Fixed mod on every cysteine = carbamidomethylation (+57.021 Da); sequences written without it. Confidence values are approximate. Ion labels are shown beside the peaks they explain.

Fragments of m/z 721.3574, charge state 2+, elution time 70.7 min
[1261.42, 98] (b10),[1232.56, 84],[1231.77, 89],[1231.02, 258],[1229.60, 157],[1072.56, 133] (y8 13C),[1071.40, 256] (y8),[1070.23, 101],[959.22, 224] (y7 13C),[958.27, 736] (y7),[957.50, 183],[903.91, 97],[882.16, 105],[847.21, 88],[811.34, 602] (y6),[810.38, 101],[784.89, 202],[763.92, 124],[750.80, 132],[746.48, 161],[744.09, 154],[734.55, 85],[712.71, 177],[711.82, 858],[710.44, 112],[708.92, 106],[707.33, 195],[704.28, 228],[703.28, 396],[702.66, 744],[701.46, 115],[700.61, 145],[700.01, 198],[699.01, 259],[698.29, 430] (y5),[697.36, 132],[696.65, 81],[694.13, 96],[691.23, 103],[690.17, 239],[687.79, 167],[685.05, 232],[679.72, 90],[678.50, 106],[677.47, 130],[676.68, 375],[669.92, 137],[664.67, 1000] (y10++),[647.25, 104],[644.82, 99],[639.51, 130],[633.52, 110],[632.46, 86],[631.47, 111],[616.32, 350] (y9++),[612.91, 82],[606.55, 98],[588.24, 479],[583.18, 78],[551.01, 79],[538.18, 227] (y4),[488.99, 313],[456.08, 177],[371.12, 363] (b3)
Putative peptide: LPCIFICENNR[+6.0201] - secure
Mods: a heavy SILAC label on R11; Calculated mass: 1440.6949 Da; Precursor error: +3.7 ppm; Matched intensity: 32%; Stretches of unproven order: E8-N10

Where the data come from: The biological source of the sample is Mus musculus. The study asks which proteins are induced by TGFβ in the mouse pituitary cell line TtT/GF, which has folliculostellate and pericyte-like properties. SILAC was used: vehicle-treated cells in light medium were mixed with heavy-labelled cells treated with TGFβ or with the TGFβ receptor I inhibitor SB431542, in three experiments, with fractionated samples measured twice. Protease used: trypsin. Tandem mass spectra were obtained on LTQ Orbitrap. Fragment masses are of low resolution, good to about 0.5 m/z.